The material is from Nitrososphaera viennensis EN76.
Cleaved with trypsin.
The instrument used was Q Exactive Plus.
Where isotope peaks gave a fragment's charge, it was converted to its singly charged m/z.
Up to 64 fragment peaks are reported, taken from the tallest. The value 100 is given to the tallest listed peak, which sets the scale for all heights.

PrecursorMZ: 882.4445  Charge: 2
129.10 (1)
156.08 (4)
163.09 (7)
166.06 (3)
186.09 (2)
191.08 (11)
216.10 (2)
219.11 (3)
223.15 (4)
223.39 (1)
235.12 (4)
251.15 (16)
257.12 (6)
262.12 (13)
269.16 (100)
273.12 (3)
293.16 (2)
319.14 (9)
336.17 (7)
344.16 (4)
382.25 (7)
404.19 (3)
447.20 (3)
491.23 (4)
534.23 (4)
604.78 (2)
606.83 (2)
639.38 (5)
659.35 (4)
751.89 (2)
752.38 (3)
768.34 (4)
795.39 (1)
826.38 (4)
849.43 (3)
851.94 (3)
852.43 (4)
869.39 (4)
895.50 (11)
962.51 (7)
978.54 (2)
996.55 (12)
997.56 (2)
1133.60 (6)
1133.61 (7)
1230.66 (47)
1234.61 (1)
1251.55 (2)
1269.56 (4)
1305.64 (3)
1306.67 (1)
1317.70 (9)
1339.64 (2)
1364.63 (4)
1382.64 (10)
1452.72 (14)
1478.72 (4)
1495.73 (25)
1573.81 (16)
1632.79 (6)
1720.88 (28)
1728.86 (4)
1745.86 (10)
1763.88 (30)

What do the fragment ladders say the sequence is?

The 2+ precursor ion, m/z 882.4445, has neutral mass 1762.874 Da.

y ions, from the C-terminus, starting at water plus a proton (19.018):
y2 269.16: +250.14 = maybe H + L/I; order not shown
y3 382.25: +113.09 = L/I
y 639.38: +257.13 = maybe A + W, or E + K, or R + T; order not shown
y 895.50: +256.12 = a mass that would fit Q + Q
y 996.55: +101.05 = T
y 1133.60: +137.05 = H
y 1230.66: +97.06 = P
y 1317.70: +87.04 = S
y 1573.81: +256.11 = a mass that would fit Q + Q
Taking the last y ion from MH+ leaves 190.07 = F with the terminal +43.01

We read the b series from the N-terminus, starting from a proton (1.007):
b1 191.08: +190.07 = F with the terminal +43.01
b2 262.12: +71.04 = A
b3 319.14: +57.02 = G
b4 447.20: +128.06 = Q
b5 534.23: +87.03 = S
b7 768.34: +234.11 = maybe A + Y, or F + S, or H + P; order not shown
b8 869.39: +101.05 = T
b 1269.56: +400.17 = residues left unassigned
b 1382.64: +113.08 = L/I
b 1495.73: +113.09 = L/I
b 1632.79: +137.06 = H
From the end of the b ladder to the whole peptide (MH+, less water): 113.08 = L/I

b 1269.56 plus y 639.38 differs from the neutral mass plus two protons by 144.05 = maybe G + S; order not shown

The steps fix [Carbamyl]-FAGQSPHT[256.12 Da][144.05 Da]LLHL, where a mass stands for residues that they leave open. Leu and Ile weigh the same, so both are written L.

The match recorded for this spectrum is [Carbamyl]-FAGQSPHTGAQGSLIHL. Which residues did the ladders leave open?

256.12 = GAQ (calculated 256.117)
144.05 = GS (calculated 144.053)
Total: 1762.875 Da calculated, 1762.874 Da from the precursor.

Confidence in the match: highly likely
Peak assignments: a(1) = 163.09, GQ internal = 186.09, b(1) = 191.08, QS internal = 216.10, PH internal = 235.12, y(2)-H2O = 251.15, AGQ internal = 257.12, b(2) = 262.12, y(2) = 269.16, GQS internal = 273.12, b(3) = 319.14, PHT internal = 336.17, AGQS internal = 344.16, y(3) = 382.25, b(4) = 447.20, b(5) = 534.23, y(12)-H2O 2+ = 606.83, y(6) = 639.38, y(13) 2+ = 659.35, y(15) 2+ = 751.89, b(7) = 768.34, b(8) = 869.39, y(9) = 895.50, y(10)-H2O = 978.54, y(10) = 996.55, y(11) = 1133.60, y(12) = 1230.66, b(13)-H2O = 1251.55, b(13) = 1269.56, y(13) = 1317.70, b(14)-H2O = 1364.63, b(14) = 1382.64, b(15) = 1495.73, y(16) = 1573.81, b(16) = 1632.79, parent = 1763.88